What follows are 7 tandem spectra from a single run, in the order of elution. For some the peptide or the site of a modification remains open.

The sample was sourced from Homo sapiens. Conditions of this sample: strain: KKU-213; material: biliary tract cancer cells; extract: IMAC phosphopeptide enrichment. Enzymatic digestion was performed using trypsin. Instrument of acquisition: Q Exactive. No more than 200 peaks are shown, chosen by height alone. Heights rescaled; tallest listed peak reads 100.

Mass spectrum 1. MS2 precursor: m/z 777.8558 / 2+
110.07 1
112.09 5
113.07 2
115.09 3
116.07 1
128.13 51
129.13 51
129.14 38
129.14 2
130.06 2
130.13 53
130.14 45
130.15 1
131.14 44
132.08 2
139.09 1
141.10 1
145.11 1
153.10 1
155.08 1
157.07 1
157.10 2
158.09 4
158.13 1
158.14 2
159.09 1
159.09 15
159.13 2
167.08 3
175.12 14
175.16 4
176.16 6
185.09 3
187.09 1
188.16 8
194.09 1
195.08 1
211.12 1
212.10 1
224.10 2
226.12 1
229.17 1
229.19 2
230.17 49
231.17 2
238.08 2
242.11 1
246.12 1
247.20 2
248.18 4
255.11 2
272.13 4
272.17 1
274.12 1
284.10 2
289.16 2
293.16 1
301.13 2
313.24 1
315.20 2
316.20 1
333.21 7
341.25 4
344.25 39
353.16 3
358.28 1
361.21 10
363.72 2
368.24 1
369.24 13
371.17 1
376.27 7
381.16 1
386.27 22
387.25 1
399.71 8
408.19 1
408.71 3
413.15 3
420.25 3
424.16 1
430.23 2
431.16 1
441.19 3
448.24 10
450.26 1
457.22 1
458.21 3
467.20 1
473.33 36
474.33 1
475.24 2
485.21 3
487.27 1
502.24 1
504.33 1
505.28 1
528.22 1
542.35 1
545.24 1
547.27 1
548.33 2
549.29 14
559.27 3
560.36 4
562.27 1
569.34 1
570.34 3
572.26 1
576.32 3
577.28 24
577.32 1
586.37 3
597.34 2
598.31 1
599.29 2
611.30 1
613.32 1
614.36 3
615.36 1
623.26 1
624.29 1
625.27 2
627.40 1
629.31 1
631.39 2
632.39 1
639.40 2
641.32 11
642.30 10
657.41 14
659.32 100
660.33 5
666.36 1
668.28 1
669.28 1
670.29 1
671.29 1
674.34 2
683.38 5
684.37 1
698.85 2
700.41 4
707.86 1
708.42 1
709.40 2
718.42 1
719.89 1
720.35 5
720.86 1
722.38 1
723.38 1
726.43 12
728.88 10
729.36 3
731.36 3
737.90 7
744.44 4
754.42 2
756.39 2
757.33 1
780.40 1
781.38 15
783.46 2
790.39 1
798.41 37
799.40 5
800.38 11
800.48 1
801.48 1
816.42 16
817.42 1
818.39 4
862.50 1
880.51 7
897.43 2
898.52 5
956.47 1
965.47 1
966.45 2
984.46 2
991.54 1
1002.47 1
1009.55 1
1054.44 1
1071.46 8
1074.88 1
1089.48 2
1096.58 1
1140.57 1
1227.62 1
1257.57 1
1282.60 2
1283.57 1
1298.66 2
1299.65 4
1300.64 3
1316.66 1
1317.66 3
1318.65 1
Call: [+229.1629]-RPMS[+79.9663]DPSWNR, 0.99
Monoisotopic mass: 1553.7013 Da | From protein: GTPase-activating protein and VPS9 domain-containing protein 1 (GAPVD1, Q14C86) | Residues: 911-920
Assignments: 659.32 (y5) | 130.13 (tag reporter) | 129.13 (tag reporter) | 128.13 (tag reporter) | 230.17 (whole tag) | 130.14 (tag reporter) | 131.14 (tag reporter) | 129.14 (tag reporter) | 798.41 (b5-H3PO4) | 386.27 (b1) | 159.09 (Imm-W) | 175.12 (y1) | 641.32 (y5-H2O) | 642.30 (y5-NH3) | 399.71 (b5-H3PO4^2+) | 1071.46 (y9-H3PO4) | 683.38 (b4-H3PO4) | 660.33 (y5 13C) | 112.09 (Imm-R-NH3) | 272.13 (y2-NH3) | 158.09 (y1-NH3) | 458.21 (y3-NH3) | 353.16 (internal PSW-H2O) | 586.37 (a3) | 485.21 (internal PSWN) | 614.36 (b3) | 289.16 (y2) | 597.34 (b3-NH3) | 475.24 (y3) | 129.14 (tag reporter) | 231.17 (whole tag 13C) | 371.17 (internal PSW) | 130.15 (tag reporter) | 562.27 (y4) | 358.28 (a1) | 757.33 (y6-NH3) | 545.24 (y4-NH3) | 615.36 (b3 13C)

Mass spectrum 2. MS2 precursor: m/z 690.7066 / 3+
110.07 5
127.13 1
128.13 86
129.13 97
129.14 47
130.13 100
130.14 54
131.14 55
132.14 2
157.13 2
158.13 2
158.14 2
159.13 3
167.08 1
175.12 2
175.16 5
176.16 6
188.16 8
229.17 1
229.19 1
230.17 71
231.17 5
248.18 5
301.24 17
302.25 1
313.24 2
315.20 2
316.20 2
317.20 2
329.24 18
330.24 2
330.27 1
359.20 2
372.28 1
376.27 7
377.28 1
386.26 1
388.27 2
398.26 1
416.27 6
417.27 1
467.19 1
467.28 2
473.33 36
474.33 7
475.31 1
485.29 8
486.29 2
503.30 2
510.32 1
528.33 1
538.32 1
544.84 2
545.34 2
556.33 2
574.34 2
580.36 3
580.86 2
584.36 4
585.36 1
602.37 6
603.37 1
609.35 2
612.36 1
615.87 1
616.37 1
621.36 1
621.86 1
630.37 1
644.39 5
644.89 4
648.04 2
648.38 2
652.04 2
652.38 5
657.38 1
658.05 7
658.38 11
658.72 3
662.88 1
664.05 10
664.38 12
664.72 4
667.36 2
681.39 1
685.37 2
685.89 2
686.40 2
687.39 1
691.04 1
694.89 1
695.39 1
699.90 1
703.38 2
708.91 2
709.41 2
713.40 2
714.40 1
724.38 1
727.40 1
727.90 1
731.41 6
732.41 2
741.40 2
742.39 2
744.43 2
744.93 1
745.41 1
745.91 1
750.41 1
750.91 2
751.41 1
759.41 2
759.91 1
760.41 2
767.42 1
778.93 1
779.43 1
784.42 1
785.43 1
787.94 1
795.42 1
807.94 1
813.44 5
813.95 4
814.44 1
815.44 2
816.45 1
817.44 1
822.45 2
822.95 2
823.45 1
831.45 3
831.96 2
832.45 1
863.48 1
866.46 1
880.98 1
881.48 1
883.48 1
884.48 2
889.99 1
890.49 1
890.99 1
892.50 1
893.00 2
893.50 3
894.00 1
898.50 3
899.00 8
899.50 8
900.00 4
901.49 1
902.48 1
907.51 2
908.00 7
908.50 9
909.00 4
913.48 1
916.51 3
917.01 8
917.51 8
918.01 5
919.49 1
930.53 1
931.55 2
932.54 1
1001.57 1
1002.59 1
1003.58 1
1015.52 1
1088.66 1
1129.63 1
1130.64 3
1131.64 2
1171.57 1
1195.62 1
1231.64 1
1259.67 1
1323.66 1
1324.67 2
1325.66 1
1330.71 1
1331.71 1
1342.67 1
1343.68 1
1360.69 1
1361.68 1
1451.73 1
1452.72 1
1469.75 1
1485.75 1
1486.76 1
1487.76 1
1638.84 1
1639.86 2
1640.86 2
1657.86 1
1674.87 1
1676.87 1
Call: [+229.1629]-VSS[+79.9663]AEGAAK[+229.1629]EEPK[+229.1629], 0.98
Monoisotopic mass: 2069.1014 Da | From protein: Non-histone chromosomal protein HMG-14 (HMGN1, P05114) | Residues: 6-18
Assignments: 130.13 (tag reporter) | 129.13 (tag reporter) | 128.13 (tag reporter) | 230.17 (whole tag) | 131.14 (tag reporter) | 130.14 (tag reporter) | 129.14 (tag reporter) | 473.33 (y2) | 329.24 (b1) | 301.24 (a1) | 658.38 (parent-H3PO4^3+ 13C) | 485.29 (b3-H3PO4) | 376.27 (y1) | 658.05 (parent-H3PO4^3+) | 474.33 (y2 13C) | 416.27 (b2) | 731.41 (y4) | 602.37 (y3) | 231.17 (whole tag 13C) | 644.39 (y8^2+) | 644.89 (y8^2+ 13C) | 584.36 (y3-H2O) | 658.72 (parent-H3PO4^3+ 13C2) | 580.36 (y6^2+) | 822.95 (y12-H3PO4^2+ 13C) | 556.33 (b4-H3PO4) | 330.24 (b1 13C) | 822.45 (y12-H3PO4^2+) | 744.43 (y10^2+) | 713.40 (y4-H2O) | 132.14 (tag reporter 13C) | 580.86 (y6^2+ 13C) | 544.84 (y5^2+) | 486.29 (b3-H3PO4 13C) | 685.37 (b5-H3PO4) | 388.27 (a2) | 732.41 (y4 13C) | 742.39 (b6-H3PO4) | 708.91 (y9^2+) | 750.91 (b11-H3PO4^2+ 13C) | 545.34 (y5^2+ 13C) | 709.41 (y9^2+ 13C) | 685.89 (b10-H3PO4^2+) | 750.41 (b11-H3PO4^2+) | 744.93 (y10^2+ 13C) | 603.37 (y3 13C) | 302.25 (a1 13C) | 615.87 (y7^2+) | 778.93 (y11-H3PO4^2+) | 621.36 (b9-H3PO4^2+) | 779.43 (y11-H3PO4^2+ 13C) | 377.28 (y1 13C) | 585.36 (y3-H2O 13C) | 1088.66 (y5) | 127.13 (tag reporter) | 398.26 (b2-H2O) | 687.39 (internal AK[+229.1629]EE) | 714.40 (y4-H2O 13C) | 616.37 (y7^2+ 13C) | 621.86 (b9-H3PO4^2+ 13C) | 417.27 (b2 13C) | 751.41 (b11-H3PO4^2+ 13C2) | 699.90 (y9-H2O^2+)

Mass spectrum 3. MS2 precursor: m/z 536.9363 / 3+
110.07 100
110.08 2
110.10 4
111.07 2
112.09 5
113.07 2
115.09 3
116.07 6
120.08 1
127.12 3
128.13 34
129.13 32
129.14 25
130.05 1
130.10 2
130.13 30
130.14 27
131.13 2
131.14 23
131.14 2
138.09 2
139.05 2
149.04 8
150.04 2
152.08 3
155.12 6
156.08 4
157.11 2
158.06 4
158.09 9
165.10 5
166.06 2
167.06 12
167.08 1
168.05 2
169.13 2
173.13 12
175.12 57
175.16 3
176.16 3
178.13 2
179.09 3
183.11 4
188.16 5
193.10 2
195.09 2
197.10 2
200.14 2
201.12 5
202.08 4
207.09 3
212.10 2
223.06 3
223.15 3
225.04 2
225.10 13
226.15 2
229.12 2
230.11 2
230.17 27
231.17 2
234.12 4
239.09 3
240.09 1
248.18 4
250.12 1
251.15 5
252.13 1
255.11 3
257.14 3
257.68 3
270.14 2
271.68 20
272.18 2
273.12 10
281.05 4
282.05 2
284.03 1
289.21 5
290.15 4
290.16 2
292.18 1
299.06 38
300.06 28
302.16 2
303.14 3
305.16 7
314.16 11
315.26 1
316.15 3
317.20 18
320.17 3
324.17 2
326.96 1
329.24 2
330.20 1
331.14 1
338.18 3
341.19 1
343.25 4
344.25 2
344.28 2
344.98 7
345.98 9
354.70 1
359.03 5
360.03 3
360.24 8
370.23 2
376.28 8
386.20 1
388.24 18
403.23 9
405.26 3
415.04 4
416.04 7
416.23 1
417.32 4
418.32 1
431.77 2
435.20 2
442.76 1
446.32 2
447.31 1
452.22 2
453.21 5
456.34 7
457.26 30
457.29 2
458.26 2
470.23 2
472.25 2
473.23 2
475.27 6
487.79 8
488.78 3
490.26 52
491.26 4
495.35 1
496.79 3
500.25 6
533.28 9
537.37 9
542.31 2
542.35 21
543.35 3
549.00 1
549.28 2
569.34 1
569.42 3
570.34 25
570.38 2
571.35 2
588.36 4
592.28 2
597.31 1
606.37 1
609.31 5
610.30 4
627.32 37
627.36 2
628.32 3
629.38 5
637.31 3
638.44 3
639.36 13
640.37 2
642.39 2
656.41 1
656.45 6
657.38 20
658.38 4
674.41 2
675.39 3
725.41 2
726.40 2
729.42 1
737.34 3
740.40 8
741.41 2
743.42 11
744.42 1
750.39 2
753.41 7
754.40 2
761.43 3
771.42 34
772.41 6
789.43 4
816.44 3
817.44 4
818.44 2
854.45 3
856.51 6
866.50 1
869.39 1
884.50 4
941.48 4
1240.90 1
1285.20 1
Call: [+229.1629]-SASLS[+79.9663]NLHSLDR, 0.60; or [+229.1629]-SAS[+79.9663]LSNLHSLDR, 0.40
Too few site-determining ions to place the modification firmly.
From protein: Protein chibby homolog 1 (CBY1, Q9Y3M2) | Residues: 18-29
Assignments under the best match: 110.07 (Imm-H) | 175.12 (y1) | 490.26 (y4) | 627.32 (y5) | 128.13 (tag reporter) | 771.42 (b6-H3PO4) | 129.13 (tag reporter) | 457.26 (b3-H2O) | 130.13 (tag reporter) | 230.17 (whole tag) | 130.14 (tag reporter) | 129.14 (tag reporter) | 570.34 (b4-H2O) | 131.14 (tag reporter) | 657.38 (b5-H3PO4) | 388.24 (b2) | 317.20 (b1) | 225.10 (internal HS) | 173.13 (internal SL-CO) | 314.16 (y5^2+) | 273.12 (y2-NH3) | 403.23 (y3) | 158.09 (y1-NH3) | 360.24 (a2) | 740.40 (y6) | 305.16 (y5-H2O^2+) | 475.27 (b3) | 609.31 (y5-H2O) | 201.12 (internal SL) | 453.21 (internal HSLD) | 289.21 (a1) | 251.15 (internal LH) | 112.09 (Imm-R-NH3) | 884.50 (b7-H3PO4) | 491.26 (y4 13C) | 290.15 (y2) | 183.11 (internal SL-H2O) | 610.30 (y5-NH3) | 588.36 (b4) | 658.38 (b5-H3PO4 13C) | 207.09 (internal HS-H2O) | 628.32 (y5 13C) | 338.18 (internal LHS) | 854.45 (y7) | 316.15 (internal SLD) | 223.15 (internal LH-CO) | 737.34 (b5-H2O) | 320.17 (internal LHS-H2O) | 127.12 (tag reporter) | 458.26 (b3-H2O 13C) | 111.07 (Imm-H 13C) | 472.25 (y4-H2O) | 370.23 (b2-H2O) | 571.35 (b4-H2O 13C) | 741.41 (y6 13C) | 473.23 (y4-NH3) | 131.14 (tag reporter) | 282.05 (internal S[+79.9663]N) | 197.10 (internal HS-CO) | 229.12 (internal LD) | 157.11 (y1-H2O) | 452.22 (internal NLHS) | 131.13 (tag reporter) | 231.17 (whole tag 13C) | 386.20 (y3-NH3) | 869.39 (b6)

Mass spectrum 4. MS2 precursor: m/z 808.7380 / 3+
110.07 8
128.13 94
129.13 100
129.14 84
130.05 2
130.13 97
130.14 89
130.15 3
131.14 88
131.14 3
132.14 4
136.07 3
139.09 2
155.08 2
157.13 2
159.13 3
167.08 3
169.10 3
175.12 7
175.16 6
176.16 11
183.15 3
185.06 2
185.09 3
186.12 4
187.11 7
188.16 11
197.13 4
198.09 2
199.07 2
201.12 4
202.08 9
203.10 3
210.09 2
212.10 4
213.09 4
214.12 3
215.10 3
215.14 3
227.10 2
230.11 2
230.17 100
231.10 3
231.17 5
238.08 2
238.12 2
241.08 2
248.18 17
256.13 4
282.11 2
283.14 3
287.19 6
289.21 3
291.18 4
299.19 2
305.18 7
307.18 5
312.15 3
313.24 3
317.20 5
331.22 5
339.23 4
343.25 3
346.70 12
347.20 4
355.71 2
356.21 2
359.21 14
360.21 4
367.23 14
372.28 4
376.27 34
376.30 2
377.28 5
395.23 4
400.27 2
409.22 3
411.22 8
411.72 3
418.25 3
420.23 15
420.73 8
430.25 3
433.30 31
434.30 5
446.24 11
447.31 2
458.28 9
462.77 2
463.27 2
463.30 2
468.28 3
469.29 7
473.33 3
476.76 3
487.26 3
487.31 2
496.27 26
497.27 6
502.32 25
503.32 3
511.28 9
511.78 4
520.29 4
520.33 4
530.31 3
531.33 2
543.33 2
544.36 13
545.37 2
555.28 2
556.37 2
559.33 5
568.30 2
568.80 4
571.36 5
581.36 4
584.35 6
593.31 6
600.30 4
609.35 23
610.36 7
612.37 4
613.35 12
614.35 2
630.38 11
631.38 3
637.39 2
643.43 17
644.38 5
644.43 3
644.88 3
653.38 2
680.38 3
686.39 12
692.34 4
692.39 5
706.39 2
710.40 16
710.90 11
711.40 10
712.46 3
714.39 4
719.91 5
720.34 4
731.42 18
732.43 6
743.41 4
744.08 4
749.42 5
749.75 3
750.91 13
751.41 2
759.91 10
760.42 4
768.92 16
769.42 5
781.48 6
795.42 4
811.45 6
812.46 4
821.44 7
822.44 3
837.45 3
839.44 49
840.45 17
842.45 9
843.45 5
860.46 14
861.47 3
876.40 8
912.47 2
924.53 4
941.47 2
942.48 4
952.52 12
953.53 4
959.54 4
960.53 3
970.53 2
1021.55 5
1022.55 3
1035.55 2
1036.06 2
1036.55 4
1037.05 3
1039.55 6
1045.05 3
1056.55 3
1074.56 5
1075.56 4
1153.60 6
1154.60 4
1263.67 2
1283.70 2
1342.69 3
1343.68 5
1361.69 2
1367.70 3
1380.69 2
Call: [+229.1629]-HELTEISNVDVETQS[+79.9663]GK[+229.1629], 0.95
Monoisotopic mass: 2423.1987 Da | From protein: Neuroblast differentiation-associated protein AHNAK (AHNAK, Q09666) | Residues: 187-203
Assignments: 230.17 (whole tag) | 129.13 (tag reporter) | 130.13 (tag reporter) | 128.13 (tag reporter) | 130.14 (tag reporter) | 131.14 (tag reporter) | 129.14 (tag reporter) | 839.44 (b5) | 376.27 (y1) | 433.30 (y2) | 496.27 (b2) | 502.32 (y3-H3PO4) | 609.35 (b3) | 731.42 (y5-H3PO4) | 840.45 (b5 13C) | 710.40 (b4) | 420.23 (b5^2+) | 860.46 (y6-H3PO4) | 367.23 (b1) | 952.52 (b6) | 346.70 (b4-H2O^2+) | 630.38 (y4-H3PO4) | 711.40 (b4 13C) | 202.08 (internal SN) | 511.28 (b7-H2O^2+) | 411.22 (b5-H2O^2+) | 110.07 (Imm-H) | 420.73 (b5^2+ 13C) | 187.11 (internal VD-CO) | 305.18 (b3^2+) | 610.36 (b3 13C) | 821.44 (b5-H2O) | 1153.60 (b8) | 811.45 (a5) | 732.43 (y5-H3PO4 13C) | 497.27 (b2 13C) | 1039.55 (b7) | 1021.55 (b7-H2O) | 434.30 (y2 13C) | 692.39 (b4-H2O) | 377.28 (y1 13C) | 231.17 (whole tag 13C) | 1074.56 (y8-H3PO4) | 600.30 (y3) | 213.09 (internal TE-H2O) | 924.53 (a6) | 186.12 (internal NV-CO) | 581.36 (a3) | 1075.56 (y8-H3PO4 13C) | 812.46 (a5 13C) | 132.14 (tag reporter 13C) | 511.78 (b7-H2O^2+ 13C) | 953.53 (b6 13C) | 339.23 (a1) | 197.13 (internal LT-H2O) | 347.20 (b4-H2O^2+ 13C) | 201.12 (internal IS) | 212.10 (internal TQ-H2O) | 1154.60 (b8 13C) | 959.54 (y7-H3PO4) | 520.29 (b7^2+) | 861.47 (y6-H3PO4 13C) | 468.28 (a2) | 214.12 (internal NV) | 411.72 (b5-H2O^2+ 13C) | 215.10 (internal VD) | 476.76 (b6^2+) | 822.44 (b5-H2O 13C) | 503.32 (y3-H3PO4 13C) | 131.14 (tag reporter) | 231.10 (internal TE) | 130.15 (tag reporter) | 203.10 (internal TE-CO) | 1367.70 (b10) | 631.38 (y4-H3PO4 13C) | 215.14 (internal LT) | 1022.55 (b7-H2O 13C) | 230.11 (internal TQ) | 568.30 (b8-H2O^2+) | 355.71 (b4^2+)

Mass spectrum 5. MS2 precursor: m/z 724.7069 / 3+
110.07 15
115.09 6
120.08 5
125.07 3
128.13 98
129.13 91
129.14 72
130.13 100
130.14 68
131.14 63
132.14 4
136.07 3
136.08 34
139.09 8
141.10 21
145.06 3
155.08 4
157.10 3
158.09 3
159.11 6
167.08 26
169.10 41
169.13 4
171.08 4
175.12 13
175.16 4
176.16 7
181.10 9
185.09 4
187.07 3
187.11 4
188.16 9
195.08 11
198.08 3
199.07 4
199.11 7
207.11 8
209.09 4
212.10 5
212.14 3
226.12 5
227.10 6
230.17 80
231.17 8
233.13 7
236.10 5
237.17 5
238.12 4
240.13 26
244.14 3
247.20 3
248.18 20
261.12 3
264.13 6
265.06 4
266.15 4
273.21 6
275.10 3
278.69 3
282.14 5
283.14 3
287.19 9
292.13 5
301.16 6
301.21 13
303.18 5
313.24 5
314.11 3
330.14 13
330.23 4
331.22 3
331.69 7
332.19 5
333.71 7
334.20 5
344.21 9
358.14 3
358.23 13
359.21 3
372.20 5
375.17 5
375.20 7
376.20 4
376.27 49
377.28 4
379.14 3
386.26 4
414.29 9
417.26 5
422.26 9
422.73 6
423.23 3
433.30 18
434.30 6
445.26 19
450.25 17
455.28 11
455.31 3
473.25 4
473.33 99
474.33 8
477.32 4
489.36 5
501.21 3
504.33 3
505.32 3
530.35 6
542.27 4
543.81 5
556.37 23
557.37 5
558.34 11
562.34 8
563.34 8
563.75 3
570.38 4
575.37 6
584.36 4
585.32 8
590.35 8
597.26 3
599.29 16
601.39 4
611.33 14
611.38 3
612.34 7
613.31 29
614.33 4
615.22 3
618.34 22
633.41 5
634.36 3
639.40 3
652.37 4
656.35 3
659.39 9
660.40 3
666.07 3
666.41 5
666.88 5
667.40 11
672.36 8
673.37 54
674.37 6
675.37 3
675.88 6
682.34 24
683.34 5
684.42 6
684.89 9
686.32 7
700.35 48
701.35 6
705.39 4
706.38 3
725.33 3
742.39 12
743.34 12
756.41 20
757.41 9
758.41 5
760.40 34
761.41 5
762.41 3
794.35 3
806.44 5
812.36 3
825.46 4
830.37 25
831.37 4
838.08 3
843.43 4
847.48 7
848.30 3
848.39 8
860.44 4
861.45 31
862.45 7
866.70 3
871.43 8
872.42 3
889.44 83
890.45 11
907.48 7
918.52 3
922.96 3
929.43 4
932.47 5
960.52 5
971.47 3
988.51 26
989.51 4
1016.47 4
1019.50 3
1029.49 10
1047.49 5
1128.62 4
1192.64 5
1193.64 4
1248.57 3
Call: [+229.1629]-NTLDSEVPAAYQT[+79.9663]PK[+229.1629], 0.99
Monoisotopic mass: 2171.0917 Da | From protein: Treslin (TICRR, Q7Z2Z1) | Residues: 1093-1107
Assignments: 130.13 (tag reporter) | 473.33 (y2) | 128.13 (tag reporter) | 129.13 (tag reporter) | 889.44 (b6) | 230.17 (whole tag) | 129.14 (tag reporter) | 130.14 (tag reporter) | 131.14 (tag reporter) | 673.37 (b4) | 376.27 (y1) | 136.08 (Imm-Y) | 760.40 (b5) | 861.45 (a6) | 988.51 (b7) | 240.13 (internal PAA) | 556.37 (y3-H3PO4) | 445.26 (b2) | 742.39 (b5-H2O) | 890.45 (b6 13C) | 558.34 (b3) | 344.21 (b1) | 871.43 (b6-H2O) | 474.33 (y2 13C) | 231.17 (whole tag 13C) | 847.48 (y5-H3PO4) | 862.45 (a6 13C) | 674.37 (b4 13C) | 684.42 (y4-H3PO4) | 530.35 (a3) | 761.41 (b5 13C) | 417.26 (a2) | 543.81 (y8-H3PO4^2+) | 237.17 (y2^2+) | 557.37 (y3-H3PO4 13C) | 989.51 (b7 13C) | 377.28 (y1 13C) | 132.14 (tag reporter 13C) | 656.35 (b4-NH3) | 918.52 (y6-H3PO4) | 675.37 (b4 13C2) | 872.42 (b6-NH3) | 762.41 (b5 13C2) | 278.69 (y3-H3PO4^2+)

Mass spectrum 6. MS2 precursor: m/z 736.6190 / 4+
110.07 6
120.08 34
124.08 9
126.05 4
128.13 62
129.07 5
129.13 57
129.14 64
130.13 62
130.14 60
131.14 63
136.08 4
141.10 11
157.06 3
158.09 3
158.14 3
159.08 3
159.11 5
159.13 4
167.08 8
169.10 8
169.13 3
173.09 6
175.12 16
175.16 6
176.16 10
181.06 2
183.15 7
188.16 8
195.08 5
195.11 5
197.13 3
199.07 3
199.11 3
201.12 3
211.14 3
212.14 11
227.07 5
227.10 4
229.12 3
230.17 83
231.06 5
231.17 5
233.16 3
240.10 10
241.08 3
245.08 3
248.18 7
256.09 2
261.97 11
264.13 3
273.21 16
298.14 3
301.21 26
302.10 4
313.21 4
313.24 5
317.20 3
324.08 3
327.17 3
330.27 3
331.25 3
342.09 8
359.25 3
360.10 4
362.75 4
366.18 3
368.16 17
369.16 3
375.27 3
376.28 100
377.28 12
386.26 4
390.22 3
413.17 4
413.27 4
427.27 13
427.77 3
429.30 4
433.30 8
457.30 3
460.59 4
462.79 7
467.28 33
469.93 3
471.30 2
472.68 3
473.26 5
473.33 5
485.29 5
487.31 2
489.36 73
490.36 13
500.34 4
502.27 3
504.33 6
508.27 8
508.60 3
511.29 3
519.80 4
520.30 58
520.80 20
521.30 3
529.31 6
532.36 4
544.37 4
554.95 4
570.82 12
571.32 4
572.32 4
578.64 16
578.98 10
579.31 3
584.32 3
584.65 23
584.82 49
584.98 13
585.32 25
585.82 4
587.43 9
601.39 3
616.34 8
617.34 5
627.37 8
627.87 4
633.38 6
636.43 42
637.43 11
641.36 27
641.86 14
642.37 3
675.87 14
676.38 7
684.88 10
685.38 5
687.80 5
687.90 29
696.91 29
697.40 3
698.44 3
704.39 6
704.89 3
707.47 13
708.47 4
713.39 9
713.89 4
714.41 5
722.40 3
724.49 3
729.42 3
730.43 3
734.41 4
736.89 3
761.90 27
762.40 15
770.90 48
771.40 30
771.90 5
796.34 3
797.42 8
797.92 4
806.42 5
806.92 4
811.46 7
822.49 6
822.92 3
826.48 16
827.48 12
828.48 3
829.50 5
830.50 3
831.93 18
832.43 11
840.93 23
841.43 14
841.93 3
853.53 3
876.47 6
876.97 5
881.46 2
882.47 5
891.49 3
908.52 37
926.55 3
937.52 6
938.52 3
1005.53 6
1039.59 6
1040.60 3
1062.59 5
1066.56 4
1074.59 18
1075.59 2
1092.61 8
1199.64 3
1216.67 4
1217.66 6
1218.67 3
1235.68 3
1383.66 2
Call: [+229.1629]-K[+229.1629]HEADELSGDAS[+79.9663]VEDDAFIK[+229.1629], 0.65; or [+229.1629]-K[+229.1629]HEADELS[+79.9663]GDASVEDDAFIK[+229.1629], 0.30
Too few site-determining ions to place the modification firmly.
From protein: SAFB-like transcription modulator (SLTM, Q9NWH9) | Residues: 86-105
Assignments under the best match: 376.28 (y1) | 230.17 (whole tag) | 489.36 (y2) | 129.14 (tag reporter) | 131.14 (tag reporter) | 130.13 (tag reporter) | 128.13 (tag reporter) | 130.14 (tag reporter) | 520.30 (b5^2+) | 129.13 (tag reporter) | 584.82 (b6^2+) | 770.90 (b10^2+) | 636.43 (y3) | 120.08 (Imm-F) | 771.40 (b10^2+ 13C) | 761.90 (b10-H2O^2+) | 641.36 (b7^2+) | 585.32 (b6^2+ 13C) | 840.93 (b12-H3PO4^2+) | 520.80 (b5^2+ 13C) | 762.40 (b10-H2O^2+ 13C) | 675.87 (b8-H2O^2+) | 841.43 (b12-H3PO4^2+ 13C) | 641.86 (b7^2+ 13C) | 490.36 (y2 13C) | 427.27 (b3^2+) | 707.47 (y4) | 377.28 (y1 13C) | 637.43 (y3 13C) | 684.88 (b8^2+) | 713.39 (b9^2+) | 587.43 (b1) | 342.09 (internal EDD-H2O) | 797.42 (b11-H2O^2+) | 676.38 (b8-H2O^2+ 13C) | 462.79 (b4^2+) | 110.07 (Imm-H) | 937.52 (y6) | 822.49 (y5) | 1039.59 (b5) | 704.39 (b9-H2O^2+) | 231.17 (whole tag 13C) | 227.07 (internal DE-H2O) | 771.90 (b10^2+ 13C2) | 806.42 (b11^2+) | 685.38 (b8^2+ 13C) | 231.06 (internal DD) | 362.75 (b2^2+) | 302.10 (internal DDA) | 360.10 (internal EDD) | 713.89 (b9^2+ 13C) | 585.82 (b6^2+ 13C2) | 1066.56 (y7) | 708.47 (y4 13C) | 797.92 (b11-H2O^2+ 13C) | 806.92 (b11^2+ 13C) | 853.53 (b3) | 359.25 (y1-NH3) | 229.12 (internal VE) | 841.93 (b12-H3PO4^2+ 13C2) | 521.30 (b5^2+ 13C2) | 704.89 (b9-H2O^2+ 13C) | 201.12 (internal LS) | 1040.60 (b5 13C) | 245.08 (internal DE) | 724.49 (b2) | 390.22 (b6^3+) | 511.29 (b5-H2O^2+) | 938.52 (y6 13C) | 427.77 (b3^2+ 13C)

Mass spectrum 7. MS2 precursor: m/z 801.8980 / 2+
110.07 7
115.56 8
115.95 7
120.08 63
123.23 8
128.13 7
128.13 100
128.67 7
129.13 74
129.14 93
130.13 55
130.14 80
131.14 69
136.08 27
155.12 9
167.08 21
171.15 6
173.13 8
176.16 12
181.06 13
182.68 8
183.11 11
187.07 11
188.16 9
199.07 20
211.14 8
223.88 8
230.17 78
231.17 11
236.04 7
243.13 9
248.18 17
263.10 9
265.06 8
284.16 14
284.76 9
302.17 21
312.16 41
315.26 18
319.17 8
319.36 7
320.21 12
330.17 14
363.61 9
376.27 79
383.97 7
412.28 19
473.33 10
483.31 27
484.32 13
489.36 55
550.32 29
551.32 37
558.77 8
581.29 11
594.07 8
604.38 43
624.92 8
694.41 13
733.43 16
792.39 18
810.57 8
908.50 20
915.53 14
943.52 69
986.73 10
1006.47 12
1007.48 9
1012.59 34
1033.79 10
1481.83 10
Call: [+42.0106]-SSLYPS[+79.9663]LEDLK[+229.1629], 0.99
Monoisotopic mass: 1601.7793 Da | From protein: Syntenin-2 (SDCBP2, Q9H190) | Residues: 2-12
Assignments: 128.13 (tag reporter) | 129.14 (tag reporter) | 130.14 (tag reporter) | 376.27 (y1) | 230.17 (whole tag) | 129.13 (tag reporter) | 131.14 (tag reporter) | 130.13 (tag reporter) | 489.36 (y2) | 604.38 (y3) | 312.16 (b3-H2O) | 1012.59 (y7-H3PO4) | 136.08 (Imm-Y) | 302.17 (a3) | 199.07 (b2-H2O) | 733.43 (y4) | 915.53 (y6-H3PO4) | 330.17 (b3) | 231.17 (whole tag 13C) | 128.13 (tag reporter)